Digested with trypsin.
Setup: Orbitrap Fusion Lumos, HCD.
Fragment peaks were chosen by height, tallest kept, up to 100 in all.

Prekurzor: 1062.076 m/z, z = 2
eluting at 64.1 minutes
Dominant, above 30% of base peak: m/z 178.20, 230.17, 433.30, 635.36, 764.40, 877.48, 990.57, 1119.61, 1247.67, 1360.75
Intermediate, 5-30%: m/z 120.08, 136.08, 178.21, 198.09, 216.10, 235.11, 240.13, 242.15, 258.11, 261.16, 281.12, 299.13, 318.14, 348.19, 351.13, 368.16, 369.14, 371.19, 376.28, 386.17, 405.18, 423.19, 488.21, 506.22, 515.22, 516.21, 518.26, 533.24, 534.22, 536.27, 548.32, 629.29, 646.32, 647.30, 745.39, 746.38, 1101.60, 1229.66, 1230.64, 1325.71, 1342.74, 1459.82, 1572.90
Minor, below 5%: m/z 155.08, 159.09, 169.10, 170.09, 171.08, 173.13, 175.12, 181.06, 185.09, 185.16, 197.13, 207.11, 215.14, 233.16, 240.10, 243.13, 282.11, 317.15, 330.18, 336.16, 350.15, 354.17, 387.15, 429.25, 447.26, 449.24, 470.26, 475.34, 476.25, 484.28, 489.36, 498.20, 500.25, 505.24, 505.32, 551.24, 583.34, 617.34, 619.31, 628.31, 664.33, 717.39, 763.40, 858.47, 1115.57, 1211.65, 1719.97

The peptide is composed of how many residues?
Residues: 17.

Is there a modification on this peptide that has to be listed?
Yes, specifically a TMT 6/10/11-plex tag on K17.

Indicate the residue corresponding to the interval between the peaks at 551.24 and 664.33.
That is a gap of 113.09, so it matches leucine or isoleucine (L/I) (residue mass 113.08).

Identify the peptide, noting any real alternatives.
QSTSFLVLQEILESDGK(+229.16) (confident)

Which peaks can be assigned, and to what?
376.28 -> y1; 433.30 -> y2; 548.32 -> y3; 635.36 -> y4; 764.40 -> y5; 877.48 -> y6; 990.57 -> y7; 1119.61 -> y8; 1247.67 -> y9; 1360.75 -> y10; 1459.82 -> y11; 1572.90 -> y12; 1719.97 -> y13; 216.10 -> b2; 317.15 -> b3; 551.24 -> b5; 664.33 -> b6; 763.40 -> b7; 1101.60 -> y8-H2O; 1230.64 -> y9-NH3; 198.09 -> b2-H2O; 299.13 -> b3-H2O; 386.17 -> b4-H2O; 387.15 -> b4-NH3; 533.24 -> b5-H2O; 534.22 -> b5-NH3; 646.32 -> b6-H2O; 647.30 -> b6-NH3; 745.39 -> b7-H2O; 858.47 -> b8-H2O; 1115.57 -> b10-H2O; 207.11 -> int. SF-CO; 215.14 -> int. EI-CO; 233.16 -> int. FL-CO; 235.11 -> int. SF; 240.10 -> int. QE-H2O; 242.15 -> int. LQ; 243.13 -> int. EI; 258.11 -> int. QE; 261.16 -> int. FL; 318.14 -> int. TSF-H2O; 330.18 -> int. SFL-H2O; 336.16 -> int. TSF; 348.19 -> int. SFL; 371.19 -> int. LQE; 423.19 -> int. STSF; 447.26 -> int. SFLV; 449.24 -> int. TSFL; 470.26 -> int. VLQE; 484.28 -> int. LQEI; 120.08 -> F immonium; 230.17 -> cleaved tag

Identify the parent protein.
PDZ and LIM domain protein 1 (Pdlim1, O70400), residues 210 to 226.

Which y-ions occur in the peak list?
y1, y2, y3, y4, y5, y6, y7, y8, y9, y10, y11, y12 and y13.

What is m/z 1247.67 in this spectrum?
The ion observed at m/z 1247.67 is y9. It represents the last 9 residues (QEILESDGK), charge 1+.

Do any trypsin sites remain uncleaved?
Zero missed sites.